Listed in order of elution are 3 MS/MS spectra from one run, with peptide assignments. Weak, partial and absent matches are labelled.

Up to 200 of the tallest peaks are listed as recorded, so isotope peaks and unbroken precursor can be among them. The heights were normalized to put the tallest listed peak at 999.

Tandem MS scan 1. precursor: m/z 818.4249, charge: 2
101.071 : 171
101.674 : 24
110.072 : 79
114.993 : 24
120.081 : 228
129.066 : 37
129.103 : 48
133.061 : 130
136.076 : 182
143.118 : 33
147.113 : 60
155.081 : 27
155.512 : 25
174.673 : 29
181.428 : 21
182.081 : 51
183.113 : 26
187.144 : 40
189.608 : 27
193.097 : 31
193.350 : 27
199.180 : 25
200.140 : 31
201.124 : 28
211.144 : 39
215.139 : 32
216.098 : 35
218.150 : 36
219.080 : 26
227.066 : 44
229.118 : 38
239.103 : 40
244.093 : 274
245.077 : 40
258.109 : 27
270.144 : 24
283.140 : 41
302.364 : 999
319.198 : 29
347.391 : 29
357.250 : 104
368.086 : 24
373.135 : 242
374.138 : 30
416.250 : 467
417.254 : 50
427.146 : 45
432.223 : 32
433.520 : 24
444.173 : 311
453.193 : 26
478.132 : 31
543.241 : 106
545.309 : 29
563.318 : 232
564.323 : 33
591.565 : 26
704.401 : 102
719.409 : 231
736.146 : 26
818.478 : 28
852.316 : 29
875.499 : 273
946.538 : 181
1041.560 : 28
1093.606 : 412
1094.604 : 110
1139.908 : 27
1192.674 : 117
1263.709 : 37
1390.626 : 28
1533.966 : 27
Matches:
  DQQ[Deamidated]AVFAGVGVFPTAK: low, 55%
  DQ[Deamidated]QAVFAGVGVFPTAK: low, 40%
Localization is not certain.
Annotated peaks, taking the likeliest candidate: 147.113: y1; 218.150: y2; 319.198: y3; 416.250: y4; 563.318: y5; 719.409: y7; 875.499: y9; 946.538: y10; 1093.606: y11; 1192.674: y12; 1263.709: y13; 244.093: b2; 373.135: b3; 444.173: b4; 543.241: b5; 129.103: y1-H2O; 200.140: y2-H2O; 201.124: y2-NH3; 545.309: y5-H2O; 227.066: b2-NH3; 427.146: b4-NH3; 216.098: a2; 129.066: internal AG; 258.109: internal QQ[Deamidated]; 270.144: internal PTA; 101.071: imm Q; 120.081: imm F; 374.138: b3 M+1; 417.254: y4 M+1; 564.323: y5 M+1; 1094.604: y11 M+1

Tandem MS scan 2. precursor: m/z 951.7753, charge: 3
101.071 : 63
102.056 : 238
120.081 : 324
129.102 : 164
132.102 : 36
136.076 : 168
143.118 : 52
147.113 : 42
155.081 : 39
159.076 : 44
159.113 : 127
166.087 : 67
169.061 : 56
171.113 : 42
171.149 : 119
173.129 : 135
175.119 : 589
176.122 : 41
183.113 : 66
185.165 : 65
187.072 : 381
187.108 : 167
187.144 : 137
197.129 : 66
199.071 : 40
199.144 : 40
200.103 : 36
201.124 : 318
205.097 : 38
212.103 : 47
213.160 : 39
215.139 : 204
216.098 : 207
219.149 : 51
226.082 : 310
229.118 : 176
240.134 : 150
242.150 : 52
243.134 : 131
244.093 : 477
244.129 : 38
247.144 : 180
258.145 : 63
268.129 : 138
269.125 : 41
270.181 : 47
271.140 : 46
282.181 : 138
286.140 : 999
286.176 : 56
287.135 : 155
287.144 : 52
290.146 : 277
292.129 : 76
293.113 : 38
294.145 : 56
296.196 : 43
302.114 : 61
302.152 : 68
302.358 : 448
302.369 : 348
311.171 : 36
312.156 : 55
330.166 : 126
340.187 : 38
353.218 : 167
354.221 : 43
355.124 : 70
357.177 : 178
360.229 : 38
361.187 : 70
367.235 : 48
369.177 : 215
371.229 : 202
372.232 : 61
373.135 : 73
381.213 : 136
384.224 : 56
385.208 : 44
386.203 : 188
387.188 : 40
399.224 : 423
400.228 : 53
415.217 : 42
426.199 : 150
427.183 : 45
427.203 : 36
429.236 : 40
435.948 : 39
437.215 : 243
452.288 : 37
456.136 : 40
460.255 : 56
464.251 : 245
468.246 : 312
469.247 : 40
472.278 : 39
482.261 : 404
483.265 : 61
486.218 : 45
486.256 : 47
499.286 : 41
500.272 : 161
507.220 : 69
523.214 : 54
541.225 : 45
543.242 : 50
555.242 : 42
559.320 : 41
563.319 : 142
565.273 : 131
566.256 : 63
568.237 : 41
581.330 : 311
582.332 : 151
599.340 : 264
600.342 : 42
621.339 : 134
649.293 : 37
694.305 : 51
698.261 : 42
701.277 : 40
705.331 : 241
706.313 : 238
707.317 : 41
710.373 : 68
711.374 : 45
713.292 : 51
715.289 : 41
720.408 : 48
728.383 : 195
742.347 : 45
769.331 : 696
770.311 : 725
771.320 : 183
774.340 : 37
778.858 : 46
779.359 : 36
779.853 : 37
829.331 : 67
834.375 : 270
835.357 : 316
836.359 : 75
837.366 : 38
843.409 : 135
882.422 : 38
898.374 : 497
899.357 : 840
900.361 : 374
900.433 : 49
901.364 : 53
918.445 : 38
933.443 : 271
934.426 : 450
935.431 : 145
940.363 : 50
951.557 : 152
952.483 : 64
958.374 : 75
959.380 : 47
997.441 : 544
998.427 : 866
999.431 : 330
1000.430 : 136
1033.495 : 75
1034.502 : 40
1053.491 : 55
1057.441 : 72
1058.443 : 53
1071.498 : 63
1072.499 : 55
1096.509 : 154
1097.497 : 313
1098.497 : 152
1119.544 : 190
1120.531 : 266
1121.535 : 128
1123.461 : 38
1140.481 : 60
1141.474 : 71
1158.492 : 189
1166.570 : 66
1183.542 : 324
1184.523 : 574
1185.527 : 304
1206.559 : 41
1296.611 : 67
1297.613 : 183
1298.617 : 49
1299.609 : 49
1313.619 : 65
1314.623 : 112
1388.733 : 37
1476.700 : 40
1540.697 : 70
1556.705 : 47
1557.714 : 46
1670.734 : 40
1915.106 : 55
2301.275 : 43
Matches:
  EGVITVEDGNGLENELSVVEGM[Oxidation]Q[Deamidated]FDR: medium, 75%
  EGVITVEDGNGLEN[Deamidated]ELSVVEGM[Oxidation]QFDR: very low, 5%
  something unlisted: very low, 20%
Localization is not certain.
Annotated peaks, taking the likeliest candidate: 175.119: y1; 290.146: y2; 437.215: y3; 566.256: y4; 713.292: y5; 770.311: y6; 899.357: y7; 998.427: y8; 1097.497: y9; 1184.523: y10; 1297.613: y11; 1540.697: y13; 187.072: b2; 286.140: b3; 399.224: b4; 500.272: b5; 599.340: b6; 728.383: b7; 843.409: b8; 900.433: b9; 1071.498: b11; 1313.619: b13; 1556.705: b15; 649.293: y5-CH4SO; 706.313: y6-CH4SO; 835.357: y7-CH4SO; 934.426: y8-CH4SO; 1033.495: y9-CH4SO; 1120.531: y10-CH4SO; 1476.700: y13-CH4SO; 169.061: b2-H2O; 268.129: b3-H2O; 381.213: b4-H2O; 482.261: b5-H2O; 581.330: b6-H2O; 710.373: b7-H2O; 882.422: b9-H2O; 997.441: b10-NH3; 1053.491: b11-H2O; 1166.570: b12-H2O; 102.056: a1; 159.076: a2; 258.145: a3; 371.229: a4; 472.278: a5; 143.118: internal GL-CO; 159.113: internal SV-CO; 171.113: internal GL; 171.149: internal VV-CO; 173.129: internal TV-CO; 183.113: internal TV-H2O; 185.165: internal VI-CO; 187.108: internal SV; 187.144: internal IT-CO; 197.129: internal IT-H2O; 199.144: internal VV; 201.124: internal TV; 213.160: internal VI; 215.139: internal IT; 216.098: internal EN-CO; 226.082: internal EN-H2O; 229.118: internal VE; 243.134: internal LE; 244.093: internal EN; 270.181: internal GVI; 286.176: internal SVV; 312.156: internal TVE-H2O; 330.166: internal TVE; 355.124: internal ENE-H2O; 357.177: internal LEN; 373.135: internal ENE; 385.208: internal VVEG; 415.217: internal SVVE; 429.236: internal ELSV; 486.218: internal LENE; 120.081: imm F; 176.122: y1 M+1; 287.144: b3 M+1; 372.232: a4 M+1; 400.228: b4 M+1; 483.265: b5-H2O M+1; 582.332: b6-H2O M+1; 600.342: b6 M+1; 707.317: y6-CH4SO M+1; 711.374: b7-H2O M+1; 771.320: y6 M+1; 836.359: y7-CH4SO M+1; 837.366: y7-CH4SO M+2; 900.361: y7 M+1; 901.364: y7 M+2; 935.431: y8-CH4SO M+1; 999.431: y8 M+1; 1000.430: y8 M+2; 1034.502: y9-CH4SO M+1; 1072.499: b11 M+1; 1098.497: y9 M+1; 1121.535: y10-CH4SO M+1; 1185.527: y10 M+1; 1298.617: y11 M+1; 1557.714: b15 M+1

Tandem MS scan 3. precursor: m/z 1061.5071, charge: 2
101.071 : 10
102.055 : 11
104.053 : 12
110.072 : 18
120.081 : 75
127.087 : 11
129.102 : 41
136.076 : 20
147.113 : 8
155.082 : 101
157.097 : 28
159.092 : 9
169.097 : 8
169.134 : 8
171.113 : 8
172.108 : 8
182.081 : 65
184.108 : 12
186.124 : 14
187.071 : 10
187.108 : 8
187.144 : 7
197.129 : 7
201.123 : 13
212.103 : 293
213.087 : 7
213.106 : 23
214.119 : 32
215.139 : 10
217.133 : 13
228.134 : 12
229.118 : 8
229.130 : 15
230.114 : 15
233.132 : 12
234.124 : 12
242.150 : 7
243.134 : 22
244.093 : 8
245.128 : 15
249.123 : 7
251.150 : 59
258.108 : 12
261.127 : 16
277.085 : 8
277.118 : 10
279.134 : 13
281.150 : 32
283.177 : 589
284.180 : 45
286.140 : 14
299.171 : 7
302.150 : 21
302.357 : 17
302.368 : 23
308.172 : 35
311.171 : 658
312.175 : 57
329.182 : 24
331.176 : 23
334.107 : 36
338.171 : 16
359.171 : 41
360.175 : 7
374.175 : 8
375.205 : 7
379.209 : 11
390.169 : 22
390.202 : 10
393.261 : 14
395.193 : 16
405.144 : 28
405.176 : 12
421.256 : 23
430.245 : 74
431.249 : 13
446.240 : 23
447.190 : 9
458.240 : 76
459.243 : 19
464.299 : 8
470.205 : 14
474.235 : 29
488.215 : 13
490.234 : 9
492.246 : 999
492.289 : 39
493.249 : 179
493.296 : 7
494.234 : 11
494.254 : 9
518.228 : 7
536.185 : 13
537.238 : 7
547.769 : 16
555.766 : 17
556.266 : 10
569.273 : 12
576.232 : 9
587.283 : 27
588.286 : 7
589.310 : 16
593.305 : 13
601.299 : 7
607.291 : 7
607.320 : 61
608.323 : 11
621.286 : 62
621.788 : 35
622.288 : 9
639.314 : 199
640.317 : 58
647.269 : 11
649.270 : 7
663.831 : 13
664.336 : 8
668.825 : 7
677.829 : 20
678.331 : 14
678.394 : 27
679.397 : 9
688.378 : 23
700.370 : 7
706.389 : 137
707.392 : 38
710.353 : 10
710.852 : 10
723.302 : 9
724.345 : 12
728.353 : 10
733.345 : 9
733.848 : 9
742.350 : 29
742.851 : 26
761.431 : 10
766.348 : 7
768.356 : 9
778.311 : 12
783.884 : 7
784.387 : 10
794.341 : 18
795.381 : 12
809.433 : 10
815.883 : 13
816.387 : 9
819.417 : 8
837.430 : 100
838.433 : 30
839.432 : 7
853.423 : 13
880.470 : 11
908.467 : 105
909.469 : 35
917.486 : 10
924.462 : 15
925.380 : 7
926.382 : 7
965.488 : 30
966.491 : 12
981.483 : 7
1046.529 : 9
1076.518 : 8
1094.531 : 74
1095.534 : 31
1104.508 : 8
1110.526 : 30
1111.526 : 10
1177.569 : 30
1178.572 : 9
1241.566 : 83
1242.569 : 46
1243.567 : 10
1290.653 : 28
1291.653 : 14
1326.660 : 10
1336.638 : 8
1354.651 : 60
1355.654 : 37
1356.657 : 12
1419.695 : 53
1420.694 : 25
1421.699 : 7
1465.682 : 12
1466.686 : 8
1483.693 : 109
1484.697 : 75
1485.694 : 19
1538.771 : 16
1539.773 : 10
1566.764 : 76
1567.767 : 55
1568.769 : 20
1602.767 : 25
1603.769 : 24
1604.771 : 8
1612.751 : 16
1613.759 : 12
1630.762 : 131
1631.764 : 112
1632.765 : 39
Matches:
  LHGLADVMAGEM[Oxidation]IEFPGGVY: high, 99%
Annotated peaks: 182.081: y1; 281.150: y2; 338.171: y3; 395.193: y4; 492.246: y5; 639.314: y6; 768.356: y7; 251.150: b2; 308.172: b3; 421.256: b4; 492.289: b5; 607.320: b6; 706.389: b7; 837.430: b8; 908.467: b9; 965.488: b10; 1094.531: b11; 547.769: b11++; 1241.566: b12; 621.286: b12++; 1354.651: b13; 677.829: b13++; 1483.693: b14; 742.350: b14++; 1630.762: b15; 815.883: b15++; 589.310: b6-H2O; 688.378: b7-H2O; 819.417: b8-H2O; 1076.518: b11-H2O; 1177.569: b12-CH4SO; 1290.653: b13-CH4SO; 1336.638: b13-H2O; 668.825: b13-H2O++; 1419.695: b14-CH4SO; 1465.682: b14-H2O; 733.345: b14-H2O++; 1566.764: b15-CH4SO; 1612.751: b15-H2O; 393.261: a4; 464.299: a5; 678.394: a7; 809.433: a8; 880.470: a9; 1326.660: a13; 1602.767: a15; 127.087: internal PG-CO; 129.102: internal GV-CO; 155.082: internal PG; 157.097: internal GV; 171.113: internal GL; 187.071: internal AD; 212.103: internal PGG; 214.119: internal GGV; 215.139: internal IE-CO; 217.133: internal FP-CO; 233.132: internal M[Oxidation]I-CO; 242.150: internal GLA; 243.134: internal IE; 245.128: internal FP; 249.123: internal EF-CO; 258.108: internal AGE; 261.127: internal M[Oxidation]I; 277.085: internal EM[Oxidation]; 277.118: internal EF; 286.140: internal ADV; 302.150: internal FPG; 311.171: internal PGGV; 334.107: internal GEM[Oxidation]; 359.171: internal FPGG; 379.209: internal HGLA; 390.169: internal EM[Oxidation]I; 390.202: internal IEF; 405.144: internal AGEM[Oxidation]; 447.190: internal GEM[Oxidation]I; 537.238: internal M[Oxidation]IEF; 102.055: imm E; 104.053: imm M; 110.072: imm H; 120.081: imm F; 136.076: imm Y; 213.106: internal PGG M+1; 312.175: internal PGGV M+1; 360.175: internal FPGG M+1; 493.249: y5 M+1; 493.296: b5 M+1; 494.254: y5 M+2; 608.323: b6 M+1; 621.788: b12++ M+1; 622.288: b12++ M+2; 640.317: y6 M+1; 678.331: b13++ M+1; 679.397: a7 M+1; 707.392: b7 M+1; 733.848: b14-H2O++ M+1; 742.851: b14++ M+1; 816.387: b15++ M+1; 838.433: b8 M+1; 839.432: b8 M+2; 909.469: b9 M+1; 966.491: b10 M+1; 1095.534: b11 M+1; 1178.572: b12-CH4SO M+1; 1242.569: b12 M+1; 1243.567: b12 M+2; 1291.653: b13-CH4SO M+1; 1355.654: b13 M+1; 1356.657: b13 M+2; 1420.694: b14-CH4SO M+1; 1421.699: b14-CH4SO M+2; 1466.686: b14-H2O M+1; 1484.697: b14 M+1; 1485.694: b14 M+2; 1567.767: b15-CH4SO M+1; 1568.769: b15-CH4SO M+2; 1603.769: a15 M+1; 1604.771: a15 M+2; 1613.759: b15-H2O M+1; 1631.764: b15 M+1; 1632.765: b15 M+2

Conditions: Species sampled: Legionella pneumophila. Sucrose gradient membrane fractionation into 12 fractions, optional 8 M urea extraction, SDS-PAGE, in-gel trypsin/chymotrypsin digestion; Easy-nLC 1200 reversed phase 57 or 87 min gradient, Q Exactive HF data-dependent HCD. enzyme=trypsin. Fragmentation = HCD.